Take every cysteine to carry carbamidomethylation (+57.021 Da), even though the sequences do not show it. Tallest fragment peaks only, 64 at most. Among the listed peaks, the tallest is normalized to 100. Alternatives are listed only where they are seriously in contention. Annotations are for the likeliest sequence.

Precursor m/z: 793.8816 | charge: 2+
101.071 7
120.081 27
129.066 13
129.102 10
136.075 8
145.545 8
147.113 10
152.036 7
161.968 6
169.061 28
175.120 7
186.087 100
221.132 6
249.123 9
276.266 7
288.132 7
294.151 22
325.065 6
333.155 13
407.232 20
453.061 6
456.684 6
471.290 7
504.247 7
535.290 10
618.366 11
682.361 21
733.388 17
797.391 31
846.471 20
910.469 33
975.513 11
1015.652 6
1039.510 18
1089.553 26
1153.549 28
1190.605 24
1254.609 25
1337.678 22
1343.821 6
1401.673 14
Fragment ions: 147.11: y1 +K, 294.15: y2 +M(ox), 407.23: y3 +L, 535.29: y4 +Q, 682.36: y5 +F, 797.39: y6 +D, 910.47: y7 +L, 1039.51: y8 +E, 1153.55: y9 +N, 1254.61: y10 +T, 1401.67: y11 +F, 186.09: b2 +GQ, 333.16: b3 +F, 129.10: y1-H2O, 471.29: y4-CH4SO, 733.39: y6-CH4SO, 846.47: y7-CH4SO, 975.51: y8-CH4SO, 1089.55: y9-CH4SO, 1190.61: y10-CH4SO, 1337.68: y11-CH4SO, 169.06: b2-NH3, 249.12: int. FT, 504.25: int. LDFQ, 101.07: imm(Q), 120.08: imm(F)
Best candidate: GQFTNELDFQLM(ox)K - 99%
Modified residues: oxidation on M12; Formula: C70H107N17O23S; Calculated monoisotopic mass: 1585.7446 Da; Precursor error: +2.5 ppm; Protein match: Protein PET54 (PET54, P10834); Taxon: Saccharomyces cerevisiae; Observed mass: 1585.749 Da; Order not fixed by the main ion series: G1-Q2

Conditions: The sample is from Saccharomyces cerevisiae. Experimental condition: material: mitochondria. Enzyme: trypsin. Instrument of acquisition: Orbitrap Exploris 480.